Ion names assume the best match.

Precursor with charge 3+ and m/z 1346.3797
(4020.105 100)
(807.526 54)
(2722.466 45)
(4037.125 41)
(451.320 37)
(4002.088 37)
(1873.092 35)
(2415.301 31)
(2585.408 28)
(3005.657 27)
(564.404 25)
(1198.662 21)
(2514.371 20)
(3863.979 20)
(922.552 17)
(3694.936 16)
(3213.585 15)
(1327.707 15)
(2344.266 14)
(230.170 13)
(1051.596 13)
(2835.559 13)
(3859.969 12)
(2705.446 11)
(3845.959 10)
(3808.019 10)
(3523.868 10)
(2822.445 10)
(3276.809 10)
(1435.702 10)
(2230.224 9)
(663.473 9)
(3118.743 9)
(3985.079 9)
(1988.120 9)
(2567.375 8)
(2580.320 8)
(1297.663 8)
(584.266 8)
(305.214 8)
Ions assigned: y1 +K[+304.2071] 451.320; y2 +L 564.404; y3 +V 663.473; y5 +GS 807.526; y6 +D 922.552; y7 +E 1051.596; y8 +F 1198.662; y9 +E 1327.707; y11 +K[+304.2071]L 1873.092; y12 +D 1988.120; y14 +NQ 2230.224; y15 +N 2344.266; y16 +A 2415.301; y17 +V 2514.371; y18 +A 2585.408; y19 +H 2722.466; y20 +I 2835.559; y22 +GL 3005.657; y23 +I 3118.743; y25 +GT 3276.809; y27 +SC[+57.0215] 3523.868; y29 +GN 3694.936; y30 +I 3808.019; y18-H2O 2567.375; y19-NH3 2705.446; b6-NH3 584.266; b13-H2O 1297.663; b14-NH3 1435.702; b22-NH3 2580.320; b24-NH3 2822.445; b27-NH3 3213.585; p 4037.125; tag ion 305.214
Best candidate: QTIGNSC[+57.0215]GTIGLIHAVANNQDK[+304.2071]LEFEDGSVLK[+304.2071]
Confidence: 99%
Not ruled out: none
Modified residues: carbamidomethylation on C7, a TMTpro tag on K22 and a TMTpro tag on K32
Chemical formula: C162[13C]14H288N44[15N]4O57S
Bonds covered: 23 of 31
Source protein: Ubiquitin carboxyl-terminal hydrolase isozyme L1 (Uchl1, Q00981)
Protein positions: 84-115
Protein's organism: Rattus norvegicus
Neutral mass: 4036.117 Da
Residues the ladder does not order: Q1-T2, G4-N5, S6-C7, G8-T9, G11-L12, N19-Q20, K22-L23, G28-S29

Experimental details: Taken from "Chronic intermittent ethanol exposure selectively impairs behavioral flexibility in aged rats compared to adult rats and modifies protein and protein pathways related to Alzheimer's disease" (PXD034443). The sample comes from Rattus norvegicus. Digestion of the proteins employed trypsin. Mass spectrometer used: Q Exactive HF.